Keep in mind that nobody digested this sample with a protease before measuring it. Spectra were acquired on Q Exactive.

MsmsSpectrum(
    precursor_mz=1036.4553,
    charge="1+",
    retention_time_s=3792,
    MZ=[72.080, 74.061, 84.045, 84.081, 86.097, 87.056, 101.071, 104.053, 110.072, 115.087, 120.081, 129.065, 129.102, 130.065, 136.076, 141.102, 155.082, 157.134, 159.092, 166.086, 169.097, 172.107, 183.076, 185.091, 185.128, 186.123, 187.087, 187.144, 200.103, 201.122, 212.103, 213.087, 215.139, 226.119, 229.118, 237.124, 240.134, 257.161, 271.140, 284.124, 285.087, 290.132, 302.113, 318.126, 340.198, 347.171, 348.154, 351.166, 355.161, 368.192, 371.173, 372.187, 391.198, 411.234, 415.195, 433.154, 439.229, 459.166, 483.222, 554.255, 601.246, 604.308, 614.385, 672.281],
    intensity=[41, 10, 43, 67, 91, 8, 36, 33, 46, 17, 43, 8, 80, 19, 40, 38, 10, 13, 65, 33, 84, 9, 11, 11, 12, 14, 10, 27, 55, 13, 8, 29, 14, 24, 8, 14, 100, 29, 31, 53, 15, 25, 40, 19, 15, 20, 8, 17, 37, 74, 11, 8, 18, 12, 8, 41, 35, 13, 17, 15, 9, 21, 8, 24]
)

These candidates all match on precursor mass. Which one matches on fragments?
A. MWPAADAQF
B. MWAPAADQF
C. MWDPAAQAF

Answer: C (MWDPAAQAF).

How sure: very strong, 99%
Marked peaks:
| m/z | ion |
|---|---|
| 159.09 | immonium W |
| 84.05 | immonium Q-NH3 |
| 120.08 | immonium F |
| 433.15 | b3+ |
| 101.07 | immonium Q |
| 166.09 | y1+ |
| 104.05 | immonium M |
| 290.13 | a2+ |
| 672.28 | b6+ |
| 604.31 | y6+ |
| 347.17 | y3-H2O+ |
| 318.13 | b2+ |
| 237.12 | y2+ |
| 601.25 | b5+ |